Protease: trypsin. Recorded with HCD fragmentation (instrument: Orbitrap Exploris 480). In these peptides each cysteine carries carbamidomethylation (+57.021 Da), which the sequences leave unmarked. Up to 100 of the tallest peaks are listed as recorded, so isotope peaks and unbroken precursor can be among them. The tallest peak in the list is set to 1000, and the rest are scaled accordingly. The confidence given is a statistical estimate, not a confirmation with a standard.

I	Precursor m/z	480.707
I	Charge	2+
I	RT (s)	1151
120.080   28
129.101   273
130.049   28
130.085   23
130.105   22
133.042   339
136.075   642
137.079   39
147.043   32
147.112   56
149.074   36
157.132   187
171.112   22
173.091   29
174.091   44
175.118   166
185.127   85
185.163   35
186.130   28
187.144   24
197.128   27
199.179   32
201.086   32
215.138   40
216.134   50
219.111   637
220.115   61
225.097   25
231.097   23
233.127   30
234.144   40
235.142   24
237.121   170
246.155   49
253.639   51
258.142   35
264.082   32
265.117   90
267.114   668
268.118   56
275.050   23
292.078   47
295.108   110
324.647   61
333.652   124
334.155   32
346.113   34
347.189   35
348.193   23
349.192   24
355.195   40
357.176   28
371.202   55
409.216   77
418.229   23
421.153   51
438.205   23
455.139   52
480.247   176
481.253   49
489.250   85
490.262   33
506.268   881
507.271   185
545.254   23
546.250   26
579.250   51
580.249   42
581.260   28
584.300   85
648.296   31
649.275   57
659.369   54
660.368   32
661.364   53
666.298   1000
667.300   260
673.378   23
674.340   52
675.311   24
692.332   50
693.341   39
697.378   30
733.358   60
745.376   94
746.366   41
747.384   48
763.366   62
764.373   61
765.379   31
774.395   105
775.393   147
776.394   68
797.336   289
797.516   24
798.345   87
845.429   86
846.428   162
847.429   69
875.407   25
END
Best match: YMCPYAR
Confidence: 98%
Could also be: none close
Chemical formula: C42H61N11O11S2
Calculated mass: 959.3993 Da
Share of listed intensity explained: 53%
Cleavages seen: 6 of 6
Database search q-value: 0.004
Identified fragments: 133.04 = immonium C(cam), 136.08 = immonium Y, 137.08 = immonium Y M+1, 175.12 = y1, 246.16 = y2, 253.64 = y4²⁺, 264.08 = internal-MC-CO, 267.11 = a2, 268.12 = a2 M+1, 292.08 = internal-MC, 295.11 = b2, 333.65 = y5²⁺, 334.16 = y5²⁺ M+1, 409.22 = y3, 421.15 = internal-CPY, 455.14 = b3, 506.27 = y4, 507.27 = y4 M+1, 649.28 = y5-NH3, 666.30 = y5, 667.30 = y5 M+1, 797.34 = y6, 798.35 = y6 M+1
Probable second peptide in the scan: IADGLAAAEK (2+, m/z 479.76): 147.11 = y1, 185.13 = b2, 347.19 = y3, 357.18 = b4, 418.23 = y4, 659.37 = y7, 774.40 = y8, 845.43 = y9